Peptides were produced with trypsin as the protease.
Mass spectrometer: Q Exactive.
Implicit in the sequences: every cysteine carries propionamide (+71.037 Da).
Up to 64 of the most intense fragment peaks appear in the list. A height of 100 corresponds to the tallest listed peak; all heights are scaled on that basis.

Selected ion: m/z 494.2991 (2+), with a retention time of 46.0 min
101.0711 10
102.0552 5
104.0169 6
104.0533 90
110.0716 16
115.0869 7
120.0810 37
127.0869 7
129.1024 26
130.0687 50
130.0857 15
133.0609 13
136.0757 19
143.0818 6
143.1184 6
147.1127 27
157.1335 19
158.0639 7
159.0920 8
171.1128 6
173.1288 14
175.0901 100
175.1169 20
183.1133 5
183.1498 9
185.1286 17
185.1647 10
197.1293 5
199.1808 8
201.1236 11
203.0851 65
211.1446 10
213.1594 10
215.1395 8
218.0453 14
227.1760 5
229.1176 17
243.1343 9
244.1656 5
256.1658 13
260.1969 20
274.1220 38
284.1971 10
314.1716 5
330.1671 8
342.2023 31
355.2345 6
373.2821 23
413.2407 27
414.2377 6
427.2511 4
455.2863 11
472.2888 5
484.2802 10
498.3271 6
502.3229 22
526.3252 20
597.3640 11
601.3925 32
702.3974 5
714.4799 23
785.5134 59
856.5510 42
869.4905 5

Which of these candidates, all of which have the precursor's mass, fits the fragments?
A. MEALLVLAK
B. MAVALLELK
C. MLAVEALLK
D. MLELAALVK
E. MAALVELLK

E.

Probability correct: 99%
Fragment matches:
a2 175.0901
M immonium 104.0533
b2 203.0851
y7 785.5134
y8 856.5510
b3 274.1220
y5 601.3925
int. LVE 342.2023
int. ALVE 413.2407
y1 147.1127
y1-H2O 129.1024
y6 714.4799
y3 373.2821
y4 502.3229
y2 260.1969
int. AL-CO 157.1335
int. AL 185.1286
int. VE 229.1176
y1-NH3 130.0857
int. AAL 256.1658
int. VE-CO 201.1236
int. LVEL 455.2863
int. ALV 284.1971
int. LV 213.1594
int. LV-CO 185.1647
int. EL 243.1343
int. LL-CO 199.1808
int. EL-CO 215.1395
int. AA-CO 115.0869
int. AALV 355.2345
int. AA 143.0818
int. LL 227.1760
E immonium 102.0552